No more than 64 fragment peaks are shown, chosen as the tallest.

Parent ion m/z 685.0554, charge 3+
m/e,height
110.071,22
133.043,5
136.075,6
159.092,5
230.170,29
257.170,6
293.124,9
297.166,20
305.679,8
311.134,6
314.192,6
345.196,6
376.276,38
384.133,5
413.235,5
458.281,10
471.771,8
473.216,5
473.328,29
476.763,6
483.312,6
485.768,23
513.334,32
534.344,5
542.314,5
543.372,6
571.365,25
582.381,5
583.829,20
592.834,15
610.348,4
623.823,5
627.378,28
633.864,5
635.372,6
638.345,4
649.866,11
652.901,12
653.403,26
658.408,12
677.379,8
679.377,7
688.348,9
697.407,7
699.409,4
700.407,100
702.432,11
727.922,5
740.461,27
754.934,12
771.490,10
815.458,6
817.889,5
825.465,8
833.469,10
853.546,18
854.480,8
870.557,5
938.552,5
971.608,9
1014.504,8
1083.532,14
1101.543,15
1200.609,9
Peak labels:
110.07  imm. H
133.04  imm. C(cam)
230.17  whole tag
257.17  y2++
305.68  y3-NH3++
314.19  y3++
345.20  b1+
376.28  y1+
458.28  b2+
513.33  y2+
543.37  a3+
571.37  b3+
610.35  y3-NH3+
627.38  y3+
677.38  y10++
679.38  prec-NH3+++
700.41  b4+
740.46  y4+
853.55  y5+
854.48  b6+
1014.50  b7+
1083.53  b8-H2O+
1101.54  b8+
1200.61  b9+
Possible peptides:
1) [TMT6plex]-DLLEPGC[Carbamidomethyl]SVLLNHK[TMT6plex] - very strong, 99%
Elemental formula: C85[13C]8H155N21[15N]2O26S | Monoisotopic mass: 2052.1443 Da | Precursor mass error: +0.0 ppm | Bond coverage: 12 of 13 | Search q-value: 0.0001 | Species: Felis catus | Observed mass: 2052.144 Da

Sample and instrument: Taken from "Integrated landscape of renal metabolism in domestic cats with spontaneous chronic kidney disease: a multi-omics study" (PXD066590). The analysed material came from Felis catus. Recorded for this sample: material: kidney medulla. Protein cleavage by trypsin. Instrument | Orbitrap Fusion Lumos.